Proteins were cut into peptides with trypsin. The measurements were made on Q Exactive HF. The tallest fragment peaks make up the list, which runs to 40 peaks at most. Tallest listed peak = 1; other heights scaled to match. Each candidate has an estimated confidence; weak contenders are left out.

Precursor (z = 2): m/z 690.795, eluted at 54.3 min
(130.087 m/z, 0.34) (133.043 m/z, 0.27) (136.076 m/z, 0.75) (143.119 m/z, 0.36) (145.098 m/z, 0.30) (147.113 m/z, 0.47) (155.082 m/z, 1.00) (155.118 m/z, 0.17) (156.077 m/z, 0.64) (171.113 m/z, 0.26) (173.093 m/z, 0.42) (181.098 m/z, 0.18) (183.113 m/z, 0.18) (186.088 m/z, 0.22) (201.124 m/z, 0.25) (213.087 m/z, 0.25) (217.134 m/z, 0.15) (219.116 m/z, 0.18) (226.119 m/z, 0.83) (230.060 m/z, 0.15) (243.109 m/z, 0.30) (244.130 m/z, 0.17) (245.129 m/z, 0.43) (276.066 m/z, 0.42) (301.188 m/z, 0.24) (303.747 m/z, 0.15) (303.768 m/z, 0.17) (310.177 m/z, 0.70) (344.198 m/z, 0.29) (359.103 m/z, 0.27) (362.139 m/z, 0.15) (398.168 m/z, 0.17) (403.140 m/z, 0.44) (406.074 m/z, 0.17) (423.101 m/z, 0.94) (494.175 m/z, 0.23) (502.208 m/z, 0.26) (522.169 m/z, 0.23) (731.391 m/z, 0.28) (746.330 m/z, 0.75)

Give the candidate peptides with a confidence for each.
C(+57.02)DM(+15.99)VLPFVC(+57.02)SH, probability 0.99

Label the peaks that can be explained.
133.043 -> a1+, 156.077 -> y1+, 243.109 -> y2+, 276.066 -> b2+, 344.198 -> int. PFV, 359.103 -> b3-CH4SO+, 362.139 -> int. DM(+15.99)V, 403.140 -> y3+, 423.101 -> b3+, 494.175 -> a4+, 502.208 -> y4+, 522.169 -> b4+, 746.330 -> y6+

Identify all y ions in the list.
y1, y2, y3, y4 and y6.

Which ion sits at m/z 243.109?
The ion y2+ accounts for m/z 243.109: the last 2 residues (SH), charge 1+.

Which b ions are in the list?
b2, b3 and b4.